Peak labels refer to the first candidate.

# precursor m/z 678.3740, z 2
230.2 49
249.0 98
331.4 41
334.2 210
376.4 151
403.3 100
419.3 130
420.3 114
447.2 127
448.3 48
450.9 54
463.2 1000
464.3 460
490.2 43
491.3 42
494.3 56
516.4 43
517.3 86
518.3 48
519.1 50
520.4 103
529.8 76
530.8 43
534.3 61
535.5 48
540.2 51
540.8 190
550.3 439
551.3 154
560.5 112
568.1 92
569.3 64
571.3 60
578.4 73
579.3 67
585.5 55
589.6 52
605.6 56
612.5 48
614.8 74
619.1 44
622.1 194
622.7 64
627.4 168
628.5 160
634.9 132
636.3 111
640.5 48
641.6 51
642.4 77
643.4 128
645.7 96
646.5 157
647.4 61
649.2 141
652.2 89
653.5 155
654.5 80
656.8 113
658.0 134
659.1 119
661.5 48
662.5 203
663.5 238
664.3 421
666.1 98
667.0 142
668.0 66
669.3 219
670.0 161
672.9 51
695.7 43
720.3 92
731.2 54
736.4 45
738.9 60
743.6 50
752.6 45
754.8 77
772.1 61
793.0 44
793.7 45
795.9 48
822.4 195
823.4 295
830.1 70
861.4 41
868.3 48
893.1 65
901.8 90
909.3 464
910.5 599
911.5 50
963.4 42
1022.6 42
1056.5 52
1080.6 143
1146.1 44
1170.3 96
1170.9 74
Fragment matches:
y(1) +K(tmt)	376.4
y(2) +S	463.2
y(3) +D	578.4
y(5) +FP	822.4
y(6) +S	909.3
y(7) +I	1022.6
y(9)^2 +YG	622.1
b(3) +IYG	334.2
b(4) +I	447.2
b(5) +S	534.3
a(2)	249.0
a(4)	419.3
p-H2O^2	669.3
b(4) iso1	448.3
Potential peptides:
* IYGISFPDSK(tmt) (99%)
Modifications: a TMT 6/10/11-plex tag on K10
Theoretical neutral mass: 1354.7336 Da
Intensity explained: 25%
Backbone bonds with an ion: 7 of 9

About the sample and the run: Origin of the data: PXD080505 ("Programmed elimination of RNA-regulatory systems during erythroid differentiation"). Organisms in this study: Homo sapiens and Mus musculus. The enzyme used for digestion was trypsin. Fragmented using CID. Fragment tolerance: 0.5 m/z.